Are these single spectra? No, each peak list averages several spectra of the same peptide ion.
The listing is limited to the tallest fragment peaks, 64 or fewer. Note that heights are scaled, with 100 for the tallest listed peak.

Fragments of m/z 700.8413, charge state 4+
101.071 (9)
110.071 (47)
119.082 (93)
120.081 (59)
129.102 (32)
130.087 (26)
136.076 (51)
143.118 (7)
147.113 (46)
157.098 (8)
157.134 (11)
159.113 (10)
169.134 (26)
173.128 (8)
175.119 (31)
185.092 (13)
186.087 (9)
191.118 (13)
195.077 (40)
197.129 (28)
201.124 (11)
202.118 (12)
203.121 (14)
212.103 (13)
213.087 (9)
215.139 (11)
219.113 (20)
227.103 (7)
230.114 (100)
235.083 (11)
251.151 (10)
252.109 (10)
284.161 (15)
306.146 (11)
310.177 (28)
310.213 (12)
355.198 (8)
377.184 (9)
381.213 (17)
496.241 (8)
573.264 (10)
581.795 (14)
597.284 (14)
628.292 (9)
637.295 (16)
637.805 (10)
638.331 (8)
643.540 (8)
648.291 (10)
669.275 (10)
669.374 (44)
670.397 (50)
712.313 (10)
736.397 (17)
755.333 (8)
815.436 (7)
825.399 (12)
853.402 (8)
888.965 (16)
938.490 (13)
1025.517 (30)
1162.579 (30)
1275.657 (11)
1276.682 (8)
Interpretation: GRYCAPM(ox)TQFASPVLHSLLDTDAYK
Posterior probability: 99%
PTMs: oxidation on M7
Theoretical neutral mass: 2799.3360 Da
Bonds covered: 15 of 24
Fragment annotation: y1 147.113, y2 310.177, y3 381.213, y4 496.241, y5 597.284, y6 712.313, y7 825.399, y8 938.490, y9 1025.517, y10 1162.579, y10 2+ 581.795, y11 1275.657, y11 2+ 638.331, y13 2+ 736.397, y15 2+ 815.436, y16 2+ 888.965, b6 648.291, y1-H2O 129.102, y1-NH3 130.087, int(SPV) 284.161, int(FAS) 306.146, int(PVL) 310.213, int(ASPV) 355.198, int(TQF) 377.184, Imm-Q 101.071, Imm-H 110.071, Imm-F 120.081, Imm-Y 136.076

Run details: In terms of species, the sample is from Escherichia coli. Fragmented by HCD.